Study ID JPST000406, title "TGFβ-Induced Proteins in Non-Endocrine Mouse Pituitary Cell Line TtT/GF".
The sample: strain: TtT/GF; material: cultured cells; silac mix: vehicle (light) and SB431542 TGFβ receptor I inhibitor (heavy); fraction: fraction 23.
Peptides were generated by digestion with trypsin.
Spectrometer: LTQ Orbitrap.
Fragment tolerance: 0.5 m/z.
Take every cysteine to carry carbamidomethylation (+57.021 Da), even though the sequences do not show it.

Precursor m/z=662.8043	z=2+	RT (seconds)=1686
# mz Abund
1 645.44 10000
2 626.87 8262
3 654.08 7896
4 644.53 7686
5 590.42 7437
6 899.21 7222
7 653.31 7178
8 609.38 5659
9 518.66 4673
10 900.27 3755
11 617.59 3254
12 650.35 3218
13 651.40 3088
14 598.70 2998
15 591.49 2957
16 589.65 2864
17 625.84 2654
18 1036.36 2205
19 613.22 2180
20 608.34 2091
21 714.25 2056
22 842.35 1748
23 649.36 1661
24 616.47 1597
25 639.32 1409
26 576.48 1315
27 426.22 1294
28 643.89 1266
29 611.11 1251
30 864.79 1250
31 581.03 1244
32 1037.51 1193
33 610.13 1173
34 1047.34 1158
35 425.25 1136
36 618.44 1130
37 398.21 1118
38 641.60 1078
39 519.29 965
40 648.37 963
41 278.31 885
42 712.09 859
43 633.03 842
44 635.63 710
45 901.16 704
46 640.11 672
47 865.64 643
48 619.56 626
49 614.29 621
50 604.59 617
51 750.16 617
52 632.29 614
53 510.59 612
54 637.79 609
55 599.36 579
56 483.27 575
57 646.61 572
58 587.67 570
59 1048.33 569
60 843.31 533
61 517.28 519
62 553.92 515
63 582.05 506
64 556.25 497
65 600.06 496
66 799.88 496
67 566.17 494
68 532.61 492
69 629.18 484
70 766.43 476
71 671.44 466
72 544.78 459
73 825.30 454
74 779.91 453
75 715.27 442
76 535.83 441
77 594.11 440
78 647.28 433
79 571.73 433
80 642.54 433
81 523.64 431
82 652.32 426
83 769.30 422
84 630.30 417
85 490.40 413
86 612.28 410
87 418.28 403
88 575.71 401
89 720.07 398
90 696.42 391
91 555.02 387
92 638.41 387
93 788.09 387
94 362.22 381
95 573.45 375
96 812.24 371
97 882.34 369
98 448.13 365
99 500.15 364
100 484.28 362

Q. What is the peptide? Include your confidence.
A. GACHGQTGMFPR[Label:13C(6)]
Match confidence: 99%

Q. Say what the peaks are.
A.
- y(3), 425.25
- y(4), 556.25
- y(5), 613.22
- y(6), 714.25
- y(7), 842.35
- y(8), 899.21
- y(9), 1036.36
- y(9)++, 518.66
- y(10)++, 598.70
- b(6), 611.11
- b(7), 712.09
- b(8), 769.30
- b(10), 1047.34
- y(7)-NH3, 825.30
- b(6)-NH3, 594.11
- precursor-H2O++, 654.08
- b(6) 13C, 612.28
- y(5) 13C, 614.29
- y(6) 13C, 715.27
- y(7) 13C, 843.31
- y(9) 13C, 1037.51
- b(10) 13C, 1048.33

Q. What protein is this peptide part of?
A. Growth factor receptor-bound protein 2 (Grb2, Q60631), residues 196 to 207.